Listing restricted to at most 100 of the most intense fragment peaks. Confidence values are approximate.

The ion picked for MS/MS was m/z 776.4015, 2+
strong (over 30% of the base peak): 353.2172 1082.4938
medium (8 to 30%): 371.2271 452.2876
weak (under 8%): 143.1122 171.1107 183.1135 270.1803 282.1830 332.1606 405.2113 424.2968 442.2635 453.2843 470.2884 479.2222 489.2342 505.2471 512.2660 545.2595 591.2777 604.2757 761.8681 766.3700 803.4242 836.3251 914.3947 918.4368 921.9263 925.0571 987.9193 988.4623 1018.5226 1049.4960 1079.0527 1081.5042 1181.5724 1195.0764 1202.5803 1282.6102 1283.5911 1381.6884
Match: ISAVAIC(+57.02)AGSGGSVFR
P(correct): 60%
Alternatives: something unlisted, probability 40%
Precursor neutral mass: 1550.788 Da
Peak annotations:
766.37 y8
1181.57 y12
371.23 b4
442.26 b5 +A
183.11 b2-H2O
353.22 b4-H2O

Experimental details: The proteins underwent trypsin digestion. Acquisition instrument: TripleTOF 6600+.